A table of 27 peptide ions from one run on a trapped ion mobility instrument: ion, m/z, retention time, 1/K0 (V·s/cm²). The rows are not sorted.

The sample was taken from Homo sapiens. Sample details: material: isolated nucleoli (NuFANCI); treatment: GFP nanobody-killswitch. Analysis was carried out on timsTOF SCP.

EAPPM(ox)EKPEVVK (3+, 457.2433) RT 14.9 min; 1/K0 = 0.794
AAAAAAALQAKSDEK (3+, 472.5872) RT 15.0 min; 1/K0 = 0.792
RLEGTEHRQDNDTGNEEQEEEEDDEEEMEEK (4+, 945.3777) RT 16.5 min; 1/K0 = 0.856
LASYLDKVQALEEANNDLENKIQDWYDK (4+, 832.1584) RT 52.7 min; 1/K0 = 1.022
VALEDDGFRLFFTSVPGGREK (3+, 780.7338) RT 49.4 min; 1/K0 = 0.996
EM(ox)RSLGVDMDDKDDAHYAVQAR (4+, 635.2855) RT 24.2 min; 1/K0 = 0.881
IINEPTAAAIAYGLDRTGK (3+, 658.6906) RT 39.7 min; 1/K0 = 0.958
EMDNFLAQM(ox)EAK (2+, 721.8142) RT 42.4 min; 1/K0 = 0.985
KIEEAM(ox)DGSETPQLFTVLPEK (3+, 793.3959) RT 41.9 min; 1/K0 = 0.915
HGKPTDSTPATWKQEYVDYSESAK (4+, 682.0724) RT 27.0 min; 1/K0 = 0.842
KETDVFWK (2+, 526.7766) RT 25.9 min; 1/K0 = 0.839
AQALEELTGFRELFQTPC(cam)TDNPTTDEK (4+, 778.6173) RT 52.8 min; 1/K0 = 0.942
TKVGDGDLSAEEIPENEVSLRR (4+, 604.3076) RT 30.9 min; 1/K0 = 0.880
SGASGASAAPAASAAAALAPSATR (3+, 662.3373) RT 31.9 min; 1/K0 = 0.996
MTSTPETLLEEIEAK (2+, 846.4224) RT 50.7 min; 1/K0 = 1.102
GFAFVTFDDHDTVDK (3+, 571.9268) RT 40.9 min; 1/K0 = 0.795
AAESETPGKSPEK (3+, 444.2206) RT 10.8 min; 1/K0 = 0.751
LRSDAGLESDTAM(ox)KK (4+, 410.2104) RT 12.7 min; 1/K0 = 0.732
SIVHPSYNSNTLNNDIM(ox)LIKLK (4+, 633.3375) RT 41.6 min; 1/K0 = 0.906
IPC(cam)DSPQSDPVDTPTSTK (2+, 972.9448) RT 21.5 min; 1/K0 = 1.110
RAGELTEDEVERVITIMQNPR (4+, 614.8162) RT 47.3 min; 1/K0 = 0.865
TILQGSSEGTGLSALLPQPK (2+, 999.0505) RT 47.7 min; 1/K0 = 1.173
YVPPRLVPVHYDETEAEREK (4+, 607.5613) RT 28.5 min; 1/K0 = 0.856
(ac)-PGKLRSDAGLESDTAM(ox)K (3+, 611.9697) RT 19.5 min; 1/K0 = 0.820
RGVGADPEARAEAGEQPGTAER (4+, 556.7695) RT 14.4 min; 1/K0 = 0.852
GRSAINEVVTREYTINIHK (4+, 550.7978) RT 30.5 min; 1/K0 = 0.814
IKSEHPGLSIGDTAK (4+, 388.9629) RT 18.5 min; 1/K0 = 0.753